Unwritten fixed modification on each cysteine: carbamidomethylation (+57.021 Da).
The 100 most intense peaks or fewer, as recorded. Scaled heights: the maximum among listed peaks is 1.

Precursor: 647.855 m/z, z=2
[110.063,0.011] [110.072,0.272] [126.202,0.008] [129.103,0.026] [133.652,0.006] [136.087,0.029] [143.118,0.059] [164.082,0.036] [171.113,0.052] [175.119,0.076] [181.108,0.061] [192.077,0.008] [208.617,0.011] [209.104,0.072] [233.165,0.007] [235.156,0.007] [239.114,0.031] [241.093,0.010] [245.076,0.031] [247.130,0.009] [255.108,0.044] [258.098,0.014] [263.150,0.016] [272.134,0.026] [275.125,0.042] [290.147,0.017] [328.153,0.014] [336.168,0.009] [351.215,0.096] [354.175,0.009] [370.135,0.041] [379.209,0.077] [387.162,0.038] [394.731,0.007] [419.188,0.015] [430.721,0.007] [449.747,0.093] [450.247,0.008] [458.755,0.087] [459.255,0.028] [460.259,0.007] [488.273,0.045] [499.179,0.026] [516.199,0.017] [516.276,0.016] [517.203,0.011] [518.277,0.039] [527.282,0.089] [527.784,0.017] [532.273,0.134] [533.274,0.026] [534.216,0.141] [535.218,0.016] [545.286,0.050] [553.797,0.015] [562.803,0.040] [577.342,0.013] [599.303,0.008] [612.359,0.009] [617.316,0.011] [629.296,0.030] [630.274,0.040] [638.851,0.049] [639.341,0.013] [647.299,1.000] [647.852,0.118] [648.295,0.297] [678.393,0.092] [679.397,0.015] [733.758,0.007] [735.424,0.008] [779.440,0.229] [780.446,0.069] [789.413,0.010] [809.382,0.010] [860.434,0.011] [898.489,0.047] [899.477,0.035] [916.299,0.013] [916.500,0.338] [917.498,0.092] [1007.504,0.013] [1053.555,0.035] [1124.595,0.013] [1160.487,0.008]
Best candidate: AVAHHTTAAFIR, high, 99%
Molecular formula: C58H91N19O15 | Share of listed intensity explained: 51% | Bond coverage: 9 of 11 | Source protein: 26S proteasome regulatory subunit 6B (PSMC4, P43686) | Position in protein: 218-229 | Organism: Homo sapiens | Observed mass: 1293.695 Da | Residues whose order the peaks leave open: A1-V2
Peak identities: 110.072 (imm(H)) | 143.118 (a(2)) | 171.113 (b(2)) | 175.119 (y(1)) | 181.108 (int(AH-CO)) | 209.104 (int(AH)) | 239.114 (int(HT)) | 247.130 (int(HH-CO)) | 275.125 (int(HH)) | 290.147 (int(AAF)) | 351.215 (a(4)) | 379.209 (b(4)) | 430.721 (b(9)++) | 449.747 (y(8)-H2O++) | 450.247 (y(8)-H2O++ iso1) | 458.755 (y(8)++) | 459.255 (y(8)++ iso1) | 518.277 (y(9)-H2O++) | 527.282 (y(9)++) | 527.784 (y(9)++ iso1) | 553.797 (y(10)-H2O++) | 562.803 (y(10)++) | 577.342 (y(5)) | 599.303 (b(6)-H2O) | 617.316 (b(6)) | 638.851 (precursor-H2O++) | 639.341 (precursor-NH3++) | 647.852 (precursor++) | 678.393 (y(6)) | 679.397 (y(6) iso1) | 779.440 (y(7)) | 780.446 (y(7) iso1) | 860.434 (b(9)) | 898.489 (y(8)-H2O) | 899.477 (y(8)-NH3) | 916.500 (y(8)) | 917.498 (y(8) iso1) | 1007.504 (b(10)) | 1053.555 (y(9)) | 1124.595 (y(10))

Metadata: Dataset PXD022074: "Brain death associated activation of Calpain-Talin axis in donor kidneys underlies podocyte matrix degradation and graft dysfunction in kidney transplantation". The analysed material came from Homo sapiens. Experimental condition: run type: fraction series; material: kidney cortex biopsy, pooled; fraction: gel slice 14. Digest: trypsin. Instrument: Q Exactive HF.